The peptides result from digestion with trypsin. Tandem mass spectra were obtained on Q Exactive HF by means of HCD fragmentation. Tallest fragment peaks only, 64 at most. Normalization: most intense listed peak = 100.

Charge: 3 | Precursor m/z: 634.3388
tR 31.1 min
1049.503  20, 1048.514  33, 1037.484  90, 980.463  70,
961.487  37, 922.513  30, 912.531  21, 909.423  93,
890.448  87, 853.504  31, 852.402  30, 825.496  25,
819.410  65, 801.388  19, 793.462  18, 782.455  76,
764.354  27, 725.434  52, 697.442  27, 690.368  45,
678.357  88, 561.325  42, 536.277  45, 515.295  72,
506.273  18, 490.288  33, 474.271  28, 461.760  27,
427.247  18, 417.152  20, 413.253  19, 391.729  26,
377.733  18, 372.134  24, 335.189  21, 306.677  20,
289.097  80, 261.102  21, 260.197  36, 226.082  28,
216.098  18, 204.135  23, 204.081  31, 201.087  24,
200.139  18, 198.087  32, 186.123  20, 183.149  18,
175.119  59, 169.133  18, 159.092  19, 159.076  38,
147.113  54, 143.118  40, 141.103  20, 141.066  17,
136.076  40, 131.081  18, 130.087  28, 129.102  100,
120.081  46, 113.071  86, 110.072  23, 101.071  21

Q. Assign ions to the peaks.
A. 129.10: y1-H2O | 890.45: y8 | 782.46: b8 | 515.30: b5 | 819.41: y7 | 147.11: y1 | 725.43: b7 | 690.37: y6 | 561.33: y5 | 961.49: y9 | 260.20: y2 | 490.29: y4 | 1048.51: y10 | 198.09: int. GAS-H2O | 922.51: b10-H2O | 130.09: y1-NH3 | 461.76: b10-H2O++ | 391.73: b8++ | 306.68: b6++ | 216.10: int. GAS | 427.25: b9++

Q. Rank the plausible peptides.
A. LRSTGPLGASAAEEATELK
Confidence: high

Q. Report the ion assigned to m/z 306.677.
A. m/z 306.677 is due to b6++, that is, the first 6 residues (LRSTGP), charge 2+.

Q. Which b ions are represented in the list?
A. b5, b6, b7, b8 and b9.

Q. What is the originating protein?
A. Ribosome-binding protein 1 (RRBP1, F7D6B3), residues 1361 to 1379.